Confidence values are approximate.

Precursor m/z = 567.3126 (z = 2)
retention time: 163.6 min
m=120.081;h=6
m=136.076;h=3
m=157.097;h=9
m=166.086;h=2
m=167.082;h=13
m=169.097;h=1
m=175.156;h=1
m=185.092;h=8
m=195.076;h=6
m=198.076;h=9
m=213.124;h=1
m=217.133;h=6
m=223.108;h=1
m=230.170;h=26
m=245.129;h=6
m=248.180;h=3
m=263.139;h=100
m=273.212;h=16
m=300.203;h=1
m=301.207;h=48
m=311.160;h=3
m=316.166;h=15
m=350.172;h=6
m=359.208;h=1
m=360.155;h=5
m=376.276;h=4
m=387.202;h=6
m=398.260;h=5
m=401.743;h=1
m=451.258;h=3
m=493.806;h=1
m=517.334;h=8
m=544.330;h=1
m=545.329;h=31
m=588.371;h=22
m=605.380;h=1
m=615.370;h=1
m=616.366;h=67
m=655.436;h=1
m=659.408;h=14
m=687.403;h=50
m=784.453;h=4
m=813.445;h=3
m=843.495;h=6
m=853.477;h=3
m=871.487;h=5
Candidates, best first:
1. (tmt)-APFAAPSPF (almost certain, 99%)
PTMs: a TMT 6/10/11-plex tag on the N-terminus | Precursor error: -1.2 ppm | Cleavages seen: 8 of 8 | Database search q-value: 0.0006 | Protein: Thymidine phosphorylase (TYMP, P19971) | Protein positions: 465-473 | Neutral mass: 1132.611 Da | Order not fixed by the main ion series: none
Annotation: y1 at 166.086 | y2 at 263.139 | y3 at 350.172 | b1 at 301.207 | b2 at 398.260 | b3 at 545.329 | b4 at 616.366 | b5 at 687.403 | b6 at 784.453 | b7 at 871.487 | y2-H2O at 245.129 | b7-H2O at 853.477 | a1 at 273.212 | a3 at 517.334 | a4 at 588.371 | a5 at 659.408 | a7 at 843.495 | PS-CO internal at 157.097 | PS-H2O internal at 167.082 | AP internal at 169.097 | PS internal at 185.092 | PFA internal at 316.166 | PFAA internal at 387.202 | Imm-F at 120.081 | intact tag at 230.170

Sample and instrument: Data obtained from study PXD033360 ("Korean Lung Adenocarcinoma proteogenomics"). The analysed material came from Homo sapiens. Cryo-pulverized tissue lysed in 8 M urea, reduced, alkylated, LysC/trypsin digested, TMT 10-plex labelled, high-pH reversed-phase fractionated (24 fractions), nanoLC C18 50 cm, 180 min gradient, Q Exactive DDA HCD. Sample details: material: lung tissue; clinical group: never-smoker lung adenocarcinoma without EGFR or ALK alteration; extract: tryptic peptides, high-pH reversed-phase fraction, global proteome; fraction: 10. The proteins underwent trypsin digestion. Acquired on Q Exactive with HCD.